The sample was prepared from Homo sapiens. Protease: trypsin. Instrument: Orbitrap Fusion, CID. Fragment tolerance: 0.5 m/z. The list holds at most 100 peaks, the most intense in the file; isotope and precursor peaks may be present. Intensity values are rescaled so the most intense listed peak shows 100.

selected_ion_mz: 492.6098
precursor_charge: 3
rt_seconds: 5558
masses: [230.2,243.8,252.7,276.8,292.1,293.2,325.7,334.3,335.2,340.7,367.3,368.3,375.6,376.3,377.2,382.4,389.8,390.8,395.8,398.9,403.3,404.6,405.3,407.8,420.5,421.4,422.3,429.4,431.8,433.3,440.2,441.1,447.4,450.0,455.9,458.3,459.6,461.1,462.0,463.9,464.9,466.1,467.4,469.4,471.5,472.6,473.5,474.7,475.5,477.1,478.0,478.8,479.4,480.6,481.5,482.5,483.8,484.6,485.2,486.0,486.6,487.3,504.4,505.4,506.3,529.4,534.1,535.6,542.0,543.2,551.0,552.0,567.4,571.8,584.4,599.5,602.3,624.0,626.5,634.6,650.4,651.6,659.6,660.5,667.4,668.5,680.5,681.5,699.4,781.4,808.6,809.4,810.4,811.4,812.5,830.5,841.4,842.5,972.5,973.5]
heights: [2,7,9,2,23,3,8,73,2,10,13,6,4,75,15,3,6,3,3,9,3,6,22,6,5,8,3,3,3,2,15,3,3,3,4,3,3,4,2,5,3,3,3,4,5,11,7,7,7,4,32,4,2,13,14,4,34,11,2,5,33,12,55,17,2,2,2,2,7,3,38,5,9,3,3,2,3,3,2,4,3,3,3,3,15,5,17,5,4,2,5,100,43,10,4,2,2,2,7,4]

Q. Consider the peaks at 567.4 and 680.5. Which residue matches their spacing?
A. Between the peaks lies a gap of 113.1, matching leucine or isoleucine (L/I), for which the residue mass is 113.1.

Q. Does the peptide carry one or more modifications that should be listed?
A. Yes. To report: a TMT 6/10/11-plex tag on the N-terminus and a TMT 6/10/11-plex tag on K8.

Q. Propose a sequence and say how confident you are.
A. [TMT6plex]-SSYLEYQK[TMT6plex], near certain

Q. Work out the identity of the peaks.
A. 376.3 (y_1); 504.4 (y_2); 252.7 (y_2++); 667.4 (y_3); 334.3 (y_3++); 398.9 (y_4++); 567.4 (b_3); 680.5 (b_4); 340.7 (b_4++); 809.4 (b_5); 405.3 (b_5++); 972.5 (b_6); 551.0 (b_7++); 478.0 (b_6-H2O++); 377.2 (y_1 isotope); 505.4 (y_2 isotope); 668.5 (y_3 isotope); 681.5 (b_4 isotope); 810.4 (b_5 isotope); 973.5 (b_6 isotope)

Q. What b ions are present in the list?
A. b3, b4, b5, b6 and b7.

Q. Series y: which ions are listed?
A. y1, y2, y3 and y4.